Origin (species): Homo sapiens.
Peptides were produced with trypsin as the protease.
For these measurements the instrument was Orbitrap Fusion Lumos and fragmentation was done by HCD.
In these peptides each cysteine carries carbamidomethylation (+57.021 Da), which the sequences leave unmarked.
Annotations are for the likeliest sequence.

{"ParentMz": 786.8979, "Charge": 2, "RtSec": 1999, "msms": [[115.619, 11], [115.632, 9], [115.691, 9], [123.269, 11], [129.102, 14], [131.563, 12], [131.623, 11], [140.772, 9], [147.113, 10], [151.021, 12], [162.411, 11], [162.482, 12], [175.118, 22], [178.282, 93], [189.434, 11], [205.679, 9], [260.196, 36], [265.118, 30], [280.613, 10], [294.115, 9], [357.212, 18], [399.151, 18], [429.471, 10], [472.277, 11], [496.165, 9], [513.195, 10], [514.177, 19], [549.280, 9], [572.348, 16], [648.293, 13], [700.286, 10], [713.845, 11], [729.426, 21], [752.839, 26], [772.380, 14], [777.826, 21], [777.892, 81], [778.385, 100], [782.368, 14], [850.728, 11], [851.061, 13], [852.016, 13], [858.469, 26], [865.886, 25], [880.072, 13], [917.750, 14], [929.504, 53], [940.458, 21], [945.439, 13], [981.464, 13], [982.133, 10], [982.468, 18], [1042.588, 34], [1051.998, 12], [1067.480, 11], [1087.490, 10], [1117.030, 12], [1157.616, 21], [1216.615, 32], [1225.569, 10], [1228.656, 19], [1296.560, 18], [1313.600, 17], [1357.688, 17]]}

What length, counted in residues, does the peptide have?
14 amino acid residues.

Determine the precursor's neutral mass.
1571.781 Da, where the mass equals 2 times (m/z − 1.00728).

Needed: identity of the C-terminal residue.
That is lysine (K).

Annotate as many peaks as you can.
147.113 is y1 +K, 260.196 is y2 +L, 472.277 is y4 +PD, 729.426 is y6 +TR, 858.469 is y7 +E, 929.504 is y8 +A, 1042.588 is y9 +L, 1157.616 is y10 +D, 1228.656 is y11 +A, 1357.688 is y12 +E, 1313.600 is b12, 713.845 is b13²⁺ +L, 129.102 is y1-H2O, 357.212 is y3-H2O, 399.151 is b4-NH3, 513.195 is b5-H2O, 514.177 is b5-NH3, 1296.560 is b12-NH3, 648.293 is b12-H2O²⁺, 777.892 is parent-H2O²⁺, 778.385 is parent-NH3²⁺

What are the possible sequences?
  QSEADLAETRPDLK	99%

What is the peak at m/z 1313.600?
The peak at m/z 1313.600 is the ion b12, which here means the first 12 residues (QSEADLAETRPD), charge 1+.

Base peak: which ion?
m/z 778.385, ion parent-NH3²⁺, the whole peptide after loss of ammonia.

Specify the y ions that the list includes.
y1, y2, y4, y6, y7, y8, y9, y10, y11 and y12.